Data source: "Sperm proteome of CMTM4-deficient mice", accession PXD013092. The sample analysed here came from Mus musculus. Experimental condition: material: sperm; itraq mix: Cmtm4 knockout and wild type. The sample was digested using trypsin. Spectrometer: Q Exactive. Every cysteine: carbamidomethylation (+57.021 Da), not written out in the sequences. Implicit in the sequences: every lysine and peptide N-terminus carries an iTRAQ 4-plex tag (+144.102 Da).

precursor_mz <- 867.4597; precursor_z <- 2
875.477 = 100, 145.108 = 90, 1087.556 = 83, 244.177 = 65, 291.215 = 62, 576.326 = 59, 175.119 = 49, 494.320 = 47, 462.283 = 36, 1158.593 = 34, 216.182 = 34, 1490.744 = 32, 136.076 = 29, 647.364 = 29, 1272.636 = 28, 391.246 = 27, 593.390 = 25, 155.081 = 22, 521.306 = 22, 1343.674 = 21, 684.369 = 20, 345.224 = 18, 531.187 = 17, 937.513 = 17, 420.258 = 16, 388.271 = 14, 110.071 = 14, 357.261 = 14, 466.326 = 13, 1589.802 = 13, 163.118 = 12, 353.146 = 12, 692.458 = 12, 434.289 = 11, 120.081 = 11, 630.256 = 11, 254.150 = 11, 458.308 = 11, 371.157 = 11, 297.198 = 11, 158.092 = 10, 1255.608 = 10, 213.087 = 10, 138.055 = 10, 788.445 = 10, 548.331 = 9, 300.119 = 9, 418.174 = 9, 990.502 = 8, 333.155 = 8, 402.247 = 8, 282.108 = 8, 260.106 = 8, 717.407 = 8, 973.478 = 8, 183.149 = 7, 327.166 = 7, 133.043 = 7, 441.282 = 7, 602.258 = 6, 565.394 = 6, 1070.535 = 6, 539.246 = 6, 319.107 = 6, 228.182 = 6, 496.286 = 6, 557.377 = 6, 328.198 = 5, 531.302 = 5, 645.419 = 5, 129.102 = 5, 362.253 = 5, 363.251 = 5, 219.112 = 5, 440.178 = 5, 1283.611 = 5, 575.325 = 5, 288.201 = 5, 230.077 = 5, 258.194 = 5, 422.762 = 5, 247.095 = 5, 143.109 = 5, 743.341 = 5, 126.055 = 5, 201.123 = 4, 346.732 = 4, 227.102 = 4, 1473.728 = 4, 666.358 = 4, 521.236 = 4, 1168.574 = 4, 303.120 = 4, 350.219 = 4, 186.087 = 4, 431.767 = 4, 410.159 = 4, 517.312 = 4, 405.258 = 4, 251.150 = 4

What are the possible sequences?
  VFANAPDSACVIGLR (99%)

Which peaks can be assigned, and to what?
{"Imm-F": 120.081, "Imm-C(cam)": 133.043, "whole tag": 145.108, "y1-NH3": 158.092, "y1": 175.119, "int(AN)": 186.087, "int(PD)": 213.087, "a1": 216.182, "int(FA)": 219.112, "b1": 244.177, "int(CV)": 260.106, "int(PDS-H2O)": 282.108, "y2": 288.201, "int(PDS)": 300.119, "int(SAC)": 319.107, "y3-NH3": 328.198, "int(FAN)": 333.155, "y3": 345.224, "a2": 363.251, "int(APDS)": 371.157, "b2": 391.246, "int(SACV)": 418.174, "a3": 434.289, "y4-NH3": 441.282, "y4": 458.308, "b3": 462.283, "int(PDSAC)": 531.187, "a4": 548.331, "y5": 557.377, "b4": 576.326, "int(PDSACV)": 630.256, "b5": 647.364, "y6": 717.407, "y7": 788.445, "y8": 875.477, "y9-NH3": 973.478, "y9": 990.502, "y10-NH3": 1070.535, "y10": 1087.556, "y11": 1158.593, "y12-NH3": 1255.608, "y12": 1272.636, "y13": 1343.674, "y14-NH3": 1473.728, "y14": 1490.744}

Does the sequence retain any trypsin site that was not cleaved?
Missed cleavages: none.

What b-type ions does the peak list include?
b1, b2, b3, b4 and b5.